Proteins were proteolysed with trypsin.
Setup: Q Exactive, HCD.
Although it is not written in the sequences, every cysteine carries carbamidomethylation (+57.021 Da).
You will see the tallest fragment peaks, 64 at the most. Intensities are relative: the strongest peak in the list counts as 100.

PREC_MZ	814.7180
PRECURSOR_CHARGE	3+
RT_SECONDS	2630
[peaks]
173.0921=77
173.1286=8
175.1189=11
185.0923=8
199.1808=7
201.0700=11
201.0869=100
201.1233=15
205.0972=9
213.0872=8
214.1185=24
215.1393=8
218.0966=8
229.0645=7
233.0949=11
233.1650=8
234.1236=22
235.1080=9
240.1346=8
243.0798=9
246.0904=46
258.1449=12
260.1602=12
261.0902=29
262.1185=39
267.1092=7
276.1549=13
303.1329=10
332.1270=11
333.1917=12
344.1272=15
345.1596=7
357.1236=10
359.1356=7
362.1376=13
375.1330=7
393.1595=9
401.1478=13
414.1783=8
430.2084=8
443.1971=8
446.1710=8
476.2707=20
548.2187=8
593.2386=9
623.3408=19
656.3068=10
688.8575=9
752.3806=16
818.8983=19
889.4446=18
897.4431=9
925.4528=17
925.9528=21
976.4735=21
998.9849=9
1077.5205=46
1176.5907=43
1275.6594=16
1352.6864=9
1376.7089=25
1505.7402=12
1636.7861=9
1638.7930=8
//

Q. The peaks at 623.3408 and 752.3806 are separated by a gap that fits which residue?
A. The residue mass of glutamate (E) is 129.0426, which matches the gap of 129.0398.

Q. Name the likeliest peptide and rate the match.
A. AEMNFGGVMETVVTSHEFSLEK
Confidence: 99%

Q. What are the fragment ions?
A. 173.09 is a2, 173.13 is TV-CO internal, 201.09 is b2, 201.12 is TV internal, 205.10 is FG internal, 214.12 is GGV internal, 218.10 is MN-CO internal, 233.09 is EM-CO internal, 234.12 is NF-CO internal, 235.11 is FS internal, 243.08 is EM-H2O internal, 246.09 is MN internal, 258.14 is y2-H2O, 261.09 is EM internal, 262.12 is NF internal, 267.11 is HE internal, 276.15 is y2, 332.13 is b3, 344.13 is MET-H2O internal, 345.16 is GGVM internal, 357.12 is EMN-H2O internal, 362.14 is MET internal, 375.13 is EMN internal, 393.16 is MNF internal, 414.18 is HEF internal, 446.17 is b4, 476.27 is y4, 593.24 is b5, 623.34 is y5, 688.86 is y12++, 752.38 is y6, 818.90 is y14++, 889.44 is y7, 925.45 is y17++, 925.95 is y17++ M+1, 976.47 is y8, 998.98 is y18++, 1077.52 is y9, 1176.59 is y10, 1275.66 is y11, 1376.71 is y12, 1505.74 is y13, 1636.79 is y14

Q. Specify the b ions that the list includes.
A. b2, b3, b4 and b5.

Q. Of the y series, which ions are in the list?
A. y2, y4, y5, y6, y7, y8, y9, y10, y11, y12, y13, y14, y17 and y18.